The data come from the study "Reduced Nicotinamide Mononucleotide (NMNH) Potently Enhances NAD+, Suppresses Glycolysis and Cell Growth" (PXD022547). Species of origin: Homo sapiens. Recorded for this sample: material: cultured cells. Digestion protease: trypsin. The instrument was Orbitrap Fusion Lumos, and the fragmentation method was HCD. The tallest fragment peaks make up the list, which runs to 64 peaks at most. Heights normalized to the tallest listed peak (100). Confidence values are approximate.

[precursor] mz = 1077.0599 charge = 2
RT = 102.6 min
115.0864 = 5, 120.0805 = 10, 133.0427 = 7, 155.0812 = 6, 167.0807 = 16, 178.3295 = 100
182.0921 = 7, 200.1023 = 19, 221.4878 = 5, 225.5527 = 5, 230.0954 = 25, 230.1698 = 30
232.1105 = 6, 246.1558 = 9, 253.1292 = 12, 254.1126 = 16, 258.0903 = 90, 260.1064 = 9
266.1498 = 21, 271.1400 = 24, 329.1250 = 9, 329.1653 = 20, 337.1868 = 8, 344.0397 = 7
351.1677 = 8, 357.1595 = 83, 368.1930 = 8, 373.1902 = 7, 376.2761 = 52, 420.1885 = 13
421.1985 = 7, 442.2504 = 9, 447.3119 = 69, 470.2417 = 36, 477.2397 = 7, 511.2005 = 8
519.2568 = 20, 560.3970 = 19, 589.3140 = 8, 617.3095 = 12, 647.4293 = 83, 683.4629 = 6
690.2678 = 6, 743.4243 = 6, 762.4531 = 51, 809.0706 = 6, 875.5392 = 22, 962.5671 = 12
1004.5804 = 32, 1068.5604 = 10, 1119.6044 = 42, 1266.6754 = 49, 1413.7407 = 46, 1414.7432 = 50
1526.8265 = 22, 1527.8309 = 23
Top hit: QAAPC[+57.0215]VLFFDELDSIAK[+229.1629]
Est. probability: 99%
PTMs: carbamidomethylation on C5 and a TMT 6/10/11-plex tag on K17
Intensity explained: 76%
Cleavages seen: 14 of 16
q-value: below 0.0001
Protein match: Transitional endoplasmic reticulum ATPase (VCP, P55072)
Position in protein: 568-584
Precursor neutral mass: 2152.105 Da
Residues whose order the peaks leave open: Q1-A2, C5-V6
Fragment matches:
115.0864 = 5 none, 120.0805 = 10 F immonium, 133.0427 = 7 C(cam) immonium, 155.0812 = 6 none, 167.0807 = 16 none, 178.3295 = 100 none
182.0921 = 7 b2-H2O, 200.1023 = 19 b2, 221.4878 = 5 none, 225.5527 = 5 none, 230.0954 = 25 int(PC[+57.0215]-CO), 230.1698 = 30 intact tag
232.1105 = 6 int(C[+57.0215]V-CO), 246.1558 = 9 none, 253.1292 = 12 b3-H2O, 254.1126 = 16 b3-NH3, 258.0903 = 90 int(PC[+57.0215]), 260.1064 = 9 int(C[+57.0215]V)
266.1498 = 21 none, 271.1400 = 24 b3, 329.1250 = 9 int(APC[+57.0215]), 329.1653 = 20 none, 337.1868 = 8 none, 344.0397 = 7 none
351.1677 = 8 b4-NH3, 357.1595 = 83 int(PC[+57.0215]V), 368.1930 = 8 b4, 373.1902 = 7 int(C[+57.0215]VL), 376.2761 = 52 y1, 420.1885 = 13 none
421.1985 = 7 none, 442.2504 = 9 none, 447.3119 = 69 y2, 470.2417 = 36 int(PC[+57.0215]VL), 477.2397 = 7 none, 511.2005 = 8 b5-NH3
519.2568 = 20 none, 560.3970 = 19 y3, 589.3140 = 8 none, 617.3095 = 12 int(PC[+57.0215]VLF), 647.4293 = 83 y4, 683.4629 = 6 none
690.2678 = 6 none, 743.4243 = 6 none, 762.4531 = 51 y5, 809.0706 = 6 none, 875.5392 = 22 y6, 962.5671 = 12 none
1004.5804 = 32 y7, 1068.5604 = 10 none, 1119.6044 = 42 y8, 1266.6754 = 49 y9, 1413.7407 = 46 y10, 1414.7432 = 50 y10 isotope
1526.8265 = 22 y11, 1527.8309 = 23 y11 isotope